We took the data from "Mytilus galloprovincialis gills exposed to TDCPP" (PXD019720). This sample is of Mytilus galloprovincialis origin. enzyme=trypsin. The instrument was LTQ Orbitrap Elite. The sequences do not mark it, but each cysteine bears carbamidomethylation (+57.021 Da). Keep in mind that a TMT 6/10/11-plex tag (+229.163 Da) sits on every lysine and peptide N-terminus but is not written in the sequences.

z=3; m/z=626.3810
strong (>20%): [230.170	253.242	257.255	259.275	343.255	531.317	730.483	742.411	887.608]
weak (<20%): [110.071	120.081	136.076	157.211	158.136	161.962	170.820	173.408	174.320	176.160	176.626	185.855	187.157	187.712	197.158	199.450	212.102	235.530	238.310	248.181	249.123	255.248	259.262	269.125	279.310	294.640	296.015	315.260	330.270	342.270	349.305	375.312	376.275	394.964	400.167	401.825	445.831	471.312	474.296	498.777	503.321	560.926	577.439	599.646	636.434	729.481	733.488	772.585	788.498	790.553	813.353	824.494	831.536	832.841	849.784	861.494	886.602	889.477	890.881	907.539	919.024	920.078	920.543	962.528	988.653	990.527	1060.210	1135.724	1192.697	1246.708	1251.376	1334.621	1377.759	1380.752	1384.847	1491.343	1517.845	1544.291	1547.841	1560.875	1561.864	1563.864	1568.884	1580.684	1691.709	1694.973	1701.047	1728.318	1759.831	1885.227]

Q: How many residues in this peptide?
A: 11 residues in total.

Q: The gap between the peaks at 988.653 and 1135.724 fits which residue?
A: The distance between the peaks is 147.071, which fits the residue mass of phenylalanine (F), 147.068.

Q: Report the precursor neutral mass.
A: (m/z − 1.00728) × 3 = 1876.121 Da.

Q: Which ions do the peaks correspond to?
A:
y1+ +K 376.275
y3+ +GK 790.553
y4+ +P 887.608
y5+ +T 988.653
y6+ +F 1135.724
b1+ +I 343.255
b2+ +M 474.296
b3+ +G 531.317
b5+ +PN 742.411
b6+ +F 889.477
b7+ +T 990.527
y10-NH3+ 1517.845
a1+ 315.260
a3+ 503.321
a7+ 962.528
int. GPN 269.125
int. MGPN 400.167
Imm-F 120.081
intact tag 230.170

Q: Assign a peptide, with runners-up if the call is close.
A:
1) IMGPNFTPGKK: 0.99

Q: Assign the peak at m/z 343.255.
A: m/z: 343.255 | Ion: b1+ | Description: the first residue (I), charge 1+

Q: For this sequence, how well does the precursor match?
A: The computed m/z is 626.3810; the error is therefore -0.1 ppm.

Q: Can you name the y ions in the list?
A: y1, y3, y4, y5 and y6.